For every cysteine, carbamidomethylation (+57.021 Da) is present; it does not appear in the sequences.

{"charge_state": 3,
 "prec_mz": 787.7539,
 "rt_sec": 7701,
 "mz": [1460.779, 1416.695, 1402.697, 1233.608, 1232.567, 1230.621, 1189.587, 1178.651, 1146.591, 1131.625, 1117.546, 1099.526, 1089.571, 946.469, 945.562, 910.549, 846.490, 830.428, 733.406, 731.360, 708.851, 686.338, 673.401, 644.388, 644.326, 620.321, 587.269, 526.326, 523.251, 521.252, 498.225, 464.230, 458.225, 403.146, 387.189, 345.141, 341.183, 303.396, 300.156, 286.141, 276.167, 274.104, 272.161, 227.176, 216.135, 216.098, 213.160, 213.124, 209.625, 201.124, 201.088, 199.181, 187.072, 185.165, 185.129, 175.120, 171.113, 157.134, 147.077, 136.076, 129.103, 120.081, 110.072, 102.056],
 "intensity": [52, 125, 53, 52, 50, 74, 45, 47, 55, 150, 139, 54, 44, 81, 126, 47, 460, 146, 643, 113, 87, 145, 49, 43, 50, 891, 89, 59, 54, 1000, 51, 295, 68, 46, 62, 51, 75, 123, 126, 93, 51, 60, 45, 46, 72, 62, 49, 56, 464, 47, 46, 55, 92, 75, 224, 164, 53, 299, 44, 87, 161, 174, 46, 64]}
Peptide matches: {"ALSDAEVSKSEIGEVLLVGGMTR": "99%"}
Error: +6.0 ppm; Intensity explained: 73%; Cleavages seen: 18 of 22; From protein: Heat shock 70 kDa protein cognate 5 (Hsc70-5, P29845); Precursor neutral mass: 2360.240 Da; Stretches of unproven order: A1-L2, S8-K9, S10-E11, G20-M21
Matched peaks:
mz,ion
175.120,y1
276.167,y2
464.230,y4
521.252,y5
620.321,y6
733.406,y7
846.490,y8
945.562,y9
1131.625,y11
1460.779,y14
185.129,b2
272.161,b3
387.189,b4
458.225,b5
587.269,b6
686.338,b7
1117.546,b11
1230.621,b12
644.326,b13^2
1416.695,b14
708.851,b14^2
1099.526,b11-H2O
157.134,a2
171.113,int IG
185.165,int VL-CO
187.072,int DA
199.181,int LL-CO
201.088,int AE
201.124,int LS
213.160,int VL
216.135,int SK
227.176,int LL
274.104,int SDA
286.141,int GEV
300.156,int AEV
403.146,int SDAE
102.056,Imm-E

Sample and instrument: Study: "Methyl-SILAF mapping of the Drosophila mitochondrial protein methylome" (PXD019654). The sample comes from Drosophila melanogaster. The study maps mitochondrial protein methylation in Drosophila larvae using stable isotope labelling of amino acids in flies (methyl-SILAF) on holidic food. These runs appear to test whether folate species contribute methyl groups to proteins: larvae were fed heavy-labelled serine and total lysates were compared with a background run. The digestion used trypsin. Fragmentation type: HCD.